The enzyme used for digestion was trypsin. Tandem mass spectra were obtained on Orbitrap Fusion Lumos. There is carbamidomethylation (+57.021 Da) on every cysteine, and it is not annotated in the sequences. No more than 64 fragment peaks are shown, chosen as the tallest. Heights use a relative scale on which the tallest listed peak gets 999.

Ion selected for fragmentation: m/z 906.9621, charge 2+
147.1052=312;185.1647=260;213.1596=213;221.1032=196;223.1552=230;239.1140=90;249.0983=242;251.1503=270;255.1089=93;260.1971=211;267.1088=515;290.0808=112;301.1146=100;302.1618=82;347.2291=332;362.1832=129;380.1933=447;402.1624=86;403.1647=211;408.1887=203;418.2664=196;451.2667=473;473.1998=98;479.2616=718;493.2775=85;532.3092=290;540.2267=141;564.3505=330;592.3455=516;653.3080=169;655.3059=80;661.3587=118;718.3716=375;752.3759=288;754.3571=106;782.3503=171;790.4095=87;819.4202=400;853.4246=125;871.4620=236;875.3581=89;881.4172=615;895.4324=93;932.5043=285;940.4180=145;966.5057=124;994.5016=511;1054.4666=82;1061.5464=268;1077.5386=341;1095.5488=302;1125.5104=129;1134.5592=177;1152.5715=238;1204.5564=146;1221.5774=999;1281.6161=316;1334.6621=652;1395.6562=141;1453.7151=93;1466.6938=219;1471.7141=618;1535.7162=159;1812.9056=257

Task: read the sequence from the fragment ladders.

A neutral mass of 1811.910 Da follows from the precursor at m/z 906.9621 with charge 2+.

y series, C-terminal residue first, counted from water plus a proton (19.018):
y2 260.1971: +241.1793 = a gap that may be K + L/I (this step gives no order)
y3 347.2291: +87.0320 = S
y4 418.2664: +71.0373 = A
y5 532.3092: +114.0428 = N
y? 718.3716: +186.0624 = a gap that may be W, or A + D, or E + G (this step gives no order)
y? 819.4202: +101.0486 = T
y? 932.5043: +113.0841 = L/I
y? 1061.5464: +129.0421 = E
y? 1221.5774: +160.0310 = C(+57.02)
y? 1334.6621: +113.0847 = L/I
y? 1471.7141: +137.0520 = H
How far from the last y ion to MH+? 341.20 = an unread stretch

Beginning at a proton (1.007), read the b ions from the N-terminus:
b2 213.1596: +212.1523 = a gap that may be L/I + V (this step gives no order)
b4 479.2616: +266.1020 = a gap that may be E + H (this step gives no order)
b5 592.3455: +113.0839 = L/I
b6 752.3759: +160.0304 = C(+57.02)
b7 881.4172: +129.0413 = E
b8 994.5016: +113.0844 = L/I
b9 1095.5488: +101.0472 = T
b10 1152.5715: +57.0227 = G
b11 1281.6161: +129.0446 = E
b12 1395.6562: +114.0401 = N
b13 1466.6938: +71.0376 = A
Delta (MH+ - H2O - last b): 328.21 = an unread stretch

The complement of y 1471.7141 lies 129.05 from b 213.1596: E

Together the steps give {212.1523}EHLCELTGENAS{241.1793}, with each open stretch written as its mass. Leu and Ile weigh the same, so both are written L.

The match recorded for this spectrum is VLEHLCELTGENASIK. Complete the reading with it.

212.1523 Da is VL, whose residues add up to 212.152.
241.1793 Da is IK, whose residues add up to 241.179.
The whole peptide comes to 1811.909 Da, against 1811.910 measured.

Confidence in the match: 0.99
Assigned peaks: y2 260.20, y3 347.23, y4 418.27, y5 532.31, y7 718.37, y8 819.42, y9 932.50, y10 1061.55, y11 1221.58, y12 1334.66, y13 1471.71, b2 213.16, b4 479.26, b5 592.35, b6 752.38, b7 881.42, b8 994.50, b9 1095.55, b10 1152.57, b11 1281.62, b12 1395.66, b13 1466.69, y11-NH3 1204.56, y13-H2O 1453.72, b9-H2O 1077.54, b10-H2O 1134.56, b14-H2O 1535.72, a2 185.16, a4 451.27, a5 564.35, a7 853.42, a8 966.51, parent 1812.91, HL-CO internal 223.16, EH-CO internal 239.11, EH-H2O internal 249.10, HL internal 251.15, EH internal 267.11, CE internal 290.08, GEN internal 301.11, LEH-H2O internal 362.18, LEH internal 380.19, TGEN internal 402.16, LCE internal 403.16, LEHL internal 493.28, EHLC internal 540.23